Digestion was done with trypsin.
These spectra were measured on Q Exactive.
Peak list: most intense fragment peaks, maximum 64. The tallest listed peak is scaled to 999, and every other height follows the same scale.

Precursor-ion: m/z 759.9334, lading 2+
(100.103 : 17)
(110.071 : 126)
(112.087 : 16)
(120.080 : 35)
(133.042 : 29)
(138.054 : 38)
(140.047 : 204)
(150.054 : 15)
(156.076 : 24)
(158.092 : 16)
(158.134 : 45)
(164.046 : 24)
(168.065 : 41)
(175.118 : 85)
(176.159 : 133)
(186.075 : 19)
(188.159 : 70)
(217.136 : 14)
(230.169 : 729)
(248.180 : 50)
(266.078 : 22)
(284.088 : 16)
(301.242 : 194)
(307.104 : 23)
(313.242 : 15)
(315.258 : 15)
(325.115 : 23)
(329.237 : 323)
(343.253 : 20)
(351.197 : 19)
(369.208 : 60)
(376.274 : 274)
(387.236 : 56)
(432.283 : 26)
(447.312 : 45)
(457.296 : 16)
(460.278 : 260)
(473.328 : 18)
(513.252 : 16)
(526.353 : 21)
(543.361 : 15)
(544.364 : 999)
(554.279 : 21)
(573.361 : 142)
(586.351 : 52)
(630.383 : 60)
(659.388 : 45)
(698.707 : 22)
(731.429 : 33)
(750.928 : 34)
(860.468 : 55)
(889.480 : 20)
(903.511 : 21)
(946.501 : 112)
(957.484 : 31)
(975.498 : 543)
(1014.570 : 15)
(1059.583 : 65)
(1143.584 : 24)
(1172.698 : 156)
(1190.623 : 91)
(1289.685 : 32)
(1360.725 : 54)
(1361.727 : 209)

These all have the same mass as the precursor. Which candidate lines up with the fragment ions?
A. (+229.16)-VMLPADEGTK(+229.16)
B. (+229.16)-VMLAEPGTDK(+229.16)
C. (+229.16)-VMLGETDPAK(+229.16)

C ((+229.16)-VMLGETDPAK(+229.16)). Ion types: b and y; matched: 8 for A, 8 for B and 15 for C.

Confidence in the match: 98%
Peak labels:
376.274 → y1
447.312 → y2
544.364 → y3
659.388 → y4
889.480 → y6
946.501 → y7
1059.583 → y8
1190.623 → y9
329.237 → b1
460.278 → b2
573.361 → b3
630.383 → b4
860.468 → b6
975.498 → b7
1143.584 → b9
526.353 → y3-H2O
957.484 → b7-H2O
301.242 → a1
432.283 → a2
750.928 → prec-H2O 2+
230.169 → intact tag